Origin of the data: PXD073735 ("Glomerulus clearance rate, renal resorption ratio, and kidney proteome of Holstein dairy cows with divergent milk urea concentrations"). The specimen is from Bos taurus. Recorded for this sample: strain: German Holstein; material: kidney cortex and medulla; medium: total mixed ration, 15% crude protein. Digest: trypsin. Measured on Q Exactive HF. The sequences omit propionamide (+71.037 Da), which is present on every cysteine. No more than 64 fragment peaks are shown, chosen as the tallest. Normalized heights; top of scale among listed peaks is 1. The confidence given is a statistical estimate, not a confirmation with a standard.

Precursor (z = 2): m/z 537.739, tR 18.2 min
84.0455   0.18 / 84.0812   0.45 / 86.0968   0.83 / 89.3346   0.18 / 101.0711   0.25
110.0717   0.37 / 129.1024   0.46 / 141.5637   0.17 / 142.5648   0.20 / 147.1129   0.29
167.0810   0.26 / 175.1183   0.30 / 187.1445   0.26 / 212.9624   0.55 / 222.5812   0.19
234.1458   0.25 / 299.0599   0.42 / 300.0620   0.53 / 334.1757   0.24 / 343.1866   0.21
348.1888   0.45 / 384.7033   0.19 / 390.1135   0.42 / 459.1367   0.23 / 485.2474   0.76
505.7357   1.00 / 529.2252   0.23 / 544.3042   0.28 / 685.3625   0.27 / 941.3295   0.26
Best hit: (-17.03)-QMM(+15.99)SIHNSK
Confidence: 0.75
Other contenders: (-17.03)-QM(+15.99)MSIHNSK, probability 0.20
Precursor neutral mass: 1073.463 Da
Peak labels for the first candidate: y(1) = 147.11; y(2) = 234.15; y(3) = 348.19; y(4) = 485.25; y(6) = 685.36; y(6)^2+ = 343.19; b(3) = 390.11; y(1)-H2O = 129.10; y(6)-H2O^2+ = 334.18; b(4)-H2O = 459.14; a(1) = 84.05; precursor-NH3^2+ = 529.23; imm. K-NH3 = 84.08; imm. L/I = 86.10; imm. Q = 101.07; imm. H = 110.07